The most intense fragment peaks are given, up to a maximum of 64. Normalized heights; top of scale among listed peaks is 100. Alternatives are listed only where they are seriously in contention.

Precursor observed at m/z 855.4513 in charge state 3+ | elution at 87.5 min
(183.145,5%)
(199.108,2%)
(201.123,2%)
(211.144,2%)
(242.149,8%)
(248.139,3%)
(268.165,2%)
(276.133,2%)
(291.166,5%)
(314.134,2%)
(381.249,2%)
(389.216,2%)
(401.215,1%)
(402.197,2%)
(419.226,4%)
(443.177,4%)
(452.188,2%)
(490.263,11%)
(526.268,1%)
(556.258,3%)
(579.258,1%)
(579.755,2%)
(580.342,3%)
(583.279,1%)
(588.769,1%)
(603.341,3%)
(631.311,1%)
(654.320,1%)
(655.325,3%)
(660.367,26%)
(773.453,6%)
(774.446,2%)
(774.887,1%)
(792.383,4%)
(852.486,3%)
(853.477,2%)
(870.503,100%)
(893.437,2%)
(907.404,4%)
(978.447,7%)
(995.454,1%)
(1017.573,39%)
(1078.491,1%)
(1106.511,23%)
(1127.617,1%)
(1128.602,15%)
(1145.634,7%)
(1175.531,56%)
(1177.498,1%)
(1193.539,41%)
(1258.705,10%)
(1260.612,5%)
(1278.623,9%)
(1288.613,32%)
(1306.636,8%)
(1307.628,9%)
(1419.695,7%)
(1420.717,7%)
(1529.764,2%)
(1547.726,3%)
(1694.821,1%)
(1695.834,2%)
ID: PTDELVHDAQSIIQFPIGLAQSGK, probability 0.99
Matched intensity: 93%; Bond coverage: 20 of 23; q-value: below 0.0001; From protein: CAP20 protein (SMACR_08248, A0A8S8ZSI2); Residues: 106-129; Organism: Sordaria macrospora; Residues whose order the peaks leave open: P1-T2, S22-K24
Peak annotations: y3+ (291.166), y4+ (419.226), y5+ (490.263), y6+ (603.341), y7+ (660.367), y8+ (773.453), y9+ (870.503), y10+ (1017.573), y11+ (1145.634), y12+ (1258.705), b2+ (199.108), b3+ (314.134), b4+ (443.177), b5+ (556.258), b6+ (655.325), b7+ (792.383), b8+ (907.404), b9+ (978.447), b10+ (1106.511), b11+ (1193.539), b12+ (1306.636), b13+ (1419.695), b15+ (1694.821), y4-H2O+ (401.215), y4-NH3+ (402.197), y9-H2O+ (852.486), y9-NH3+ (853.477), y11-H2O+ (1127.617), y11-NH3+ (1128.602), b11-H2O+ (1175.531), b11-NH3++ (588.769), b12-H2O+ (1288.613), b14-H2O+ (1529.764), a12+ (1278.623), int SI (201.123), int PI (211.144), int IQ (242.149), int QF-CO (248.139), int PIG (268.165), int QF (276.133), int PIGL (381.249), int IQF (389.216), int HDAQ (452.188), int PIGLAQ (580.342), b12+ M+1 (1307.628), b15+ M+1 (1695.834)

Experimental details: In terms of species, the sample is from Sordaria macrospora. Sample conditions: strain: R19027 (wild type); genotype: wild type; genome: PRJNA391581; material: mycelium; time: 7 days; medium: BMM liquid medium; method: trypsin digestion, pH 8. Proteins were proteolysed with trypsin.